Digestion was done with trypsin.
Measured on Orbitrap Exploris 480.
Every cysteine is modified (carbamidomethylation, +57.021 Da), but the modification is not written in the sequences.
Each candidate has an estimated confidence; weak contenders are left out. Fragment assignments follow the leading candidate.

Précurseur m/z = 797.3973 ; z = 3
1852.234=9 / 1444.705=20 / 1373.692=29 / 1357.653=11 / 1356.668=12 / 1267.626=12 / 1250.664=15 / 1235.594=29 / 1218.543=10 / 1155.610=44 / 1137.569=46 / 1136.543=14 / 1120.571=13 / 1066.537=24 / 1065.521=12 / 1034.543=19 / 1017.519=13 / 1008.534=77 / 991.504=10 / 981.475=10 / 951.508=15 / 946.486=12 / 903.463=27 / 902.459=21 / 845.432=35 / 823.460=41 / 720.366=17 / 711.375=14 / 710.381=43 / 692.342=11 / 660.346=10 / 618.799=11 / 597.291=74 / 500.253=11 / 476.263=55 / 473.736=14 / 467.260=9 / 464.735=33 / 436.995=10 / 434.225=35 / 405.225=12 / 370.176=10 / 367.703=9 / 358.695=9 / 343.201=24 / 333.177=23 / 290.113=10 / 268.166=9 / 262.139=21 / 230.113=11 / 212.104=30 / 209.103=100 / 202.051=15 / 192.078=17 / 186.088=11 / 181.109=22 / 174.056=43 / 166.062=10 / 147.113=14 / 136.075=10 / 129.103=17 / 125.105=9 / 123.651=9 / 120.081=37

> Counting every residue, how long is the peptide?
A total of 22 residues.

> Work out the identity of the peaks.
147.113 (y1 +K); 262.139 (y2 +D); 333.177 (y3 +A); 434.225 (y4 +T); 597.291 (y5 +Y); 710.381 (y6 +I); 823.460 (y7 +L); 951.508 (y8 +Q); 1008.534 (y9 +G); 1155.610 (y10 +F); 1373.692 (y11 +W(+31.99)); 1444.705 (y12 +A); 209.103 (b2 +AH); 405.225 (b4 +PV); 476.263 (b5 +A); 660.346 (b7 +PS); 845.432 (b9 +GQ); 946.486 (b10 +T); 473.736 (b10^2); 1017.519 (b11 +A); 1235.594 (b12 +W(+31.99)); 129.103 (y1-H2O); 467.260 (y8-H2O^2); 991.504 (y9-NH3); 1356.668 (y11-NH3); 464.735 (b10-H2O^2); 500.253 (b11-H2O^2); 1218.543 (b12-NH3); 181.109 (a2); 186.088 (int GQ); 212.104 (int QT-H2O); 230.113 (int QT); 268.166 (int PVA); 290.113 (int AW(+31.99)); 370.176 (int PSGQ); 120.081 (immonium F); 136.075 (immonium Y)

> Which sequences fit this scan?
AHPVAPSGQTAW(+31.99)FGQLIYTADK (fairly high, 90%)

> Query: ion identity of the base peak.
Ion: b2. m/z: 209.103. Corresponds to the first 2 residues (AH), charge 1+.

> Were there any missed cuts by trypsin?
Zero missed sites.

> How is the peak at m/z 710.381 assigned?
Ion y6 is the peak at m/z 710.381: the last 6 residues (IYTADK), charge 1+.

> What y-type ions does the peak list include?
y1, y2, y3, y4, y5, y6, y7, y8, y9, y10, y11 and y12.